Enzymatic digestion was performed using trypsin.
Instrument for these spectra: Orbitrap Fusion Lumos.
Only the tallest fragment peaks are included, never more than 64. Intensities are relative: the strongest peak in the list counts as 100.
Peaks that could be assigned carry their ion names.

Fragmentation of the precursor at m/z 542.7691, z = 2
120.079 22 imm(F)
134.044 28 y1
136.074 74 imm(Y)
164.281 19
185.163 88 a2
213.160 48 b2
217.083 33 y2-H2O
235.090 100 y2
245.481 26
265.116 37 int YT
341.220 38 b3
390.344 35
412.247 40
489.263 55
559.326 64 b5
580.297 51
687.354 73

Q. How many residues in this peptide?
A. Peptide length = 9 residues.

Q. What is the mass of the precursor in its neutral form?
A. 1083.524 Da; that is (m/z − 1.00728) times 2.

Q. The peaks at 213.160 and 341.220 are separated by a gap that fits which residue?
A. The observed gap, 128.060, agrees with the residue mass of glutamine (Q), 128.059.

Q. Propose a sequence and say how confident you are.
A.
1. LVQAFQYTD - 99%

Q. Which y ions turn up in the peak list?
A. y1 and y2.

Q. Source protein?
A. Peroxiredoxin 2 (Prx2, Q9V3P0), residues 154 to 162; the same sequence is also encoded elsewhere (other genes: 2).